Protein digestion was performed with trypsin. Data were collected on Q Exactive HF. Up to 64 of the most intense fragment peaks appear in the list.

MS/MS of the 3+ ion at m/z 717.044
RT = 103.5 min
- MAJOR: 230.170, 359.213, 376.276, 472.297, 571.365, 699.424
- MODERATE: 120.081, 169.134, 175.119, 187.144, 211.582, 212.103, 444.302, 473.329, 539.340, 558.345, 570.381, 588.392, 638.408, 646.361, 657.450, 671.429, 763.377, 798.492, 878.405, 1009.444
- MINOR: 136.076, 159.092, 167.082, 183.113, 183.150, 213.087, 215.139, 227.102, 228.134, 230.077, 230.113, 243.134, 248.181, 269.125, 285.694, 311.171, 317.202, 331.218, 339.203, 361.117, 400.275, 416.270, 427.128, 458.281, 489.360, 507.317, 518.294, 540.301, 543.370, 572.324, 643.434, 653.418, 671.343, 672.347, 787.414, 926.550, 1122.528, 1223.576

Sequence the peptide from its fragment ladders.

Precursor (3+) at m/z 717.044: neutral mass 2148.110 Da.

Reading the y ions from the C-terminus, with water plus a proton (19.018) as the start:
y1 175.119: +156.101 = R
y? 518.294: +343.175 = an unread stretch
y? 763.377: +245.083 = a mass that would fit M + N
y? 878.405: +115.028 = D
y? 1009.444: +131.039 = M
y? 1122.528: +113.084 = L/I
y? 1223.576: +101.048 = T
Delta mass, final y ion to intact peptide (MH+): 925.54 = an unread stretch

b fragments, read from the N-terminus, starting with one proton (1.007):
b1 359.213: +358.206 = E with the terminal +229.16
b2 472.297: +113.084 = L/I
b3 571.365: +99.068 = V
b4 699.424: +128.059 = Q
b5 798.492: +99.068 = V
b6 926.550: +128.058 = Q

These steps get as far as (+229.16)-ELVQVQTLMD[245.083 Da][343.175 Da]R, leaving the gaps open. Leu and Ile weigh the same, so both are written L.

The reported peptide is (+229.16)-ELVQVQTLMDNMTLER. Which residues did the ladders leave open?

245.083 = NM (calculated 245.083)
343.175 = TLE (calculated 343.174)
Total: 2148.112 Da calculated, 2148.110 Da from the precursor.

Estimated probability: 99%
Peak labels: y1 = 175.119, internal-TL-CO = 187.144, internal-QT-H2O = 212.103, internal-TL = 215.139, internal-VQ = 228.134, internal-DN = 230.077, internal-QT = 230.113, whole tag = 230.170, internal-LE = 243.134, a1 = 331.218, b1 = 359.213, internal-MDN = 361.117, a2 = 444.302, b2 = 472.297, y4 = 518.294, a3 = 543.370, b3 = 571.365, a4 = 671.429, b4 = 699.424, y6 = 763.377, b5 = 798.492, y7 = 878.405, b6 = 926.550, y8 = 1009.444, y9 = 1122.528, y10 = 1223.576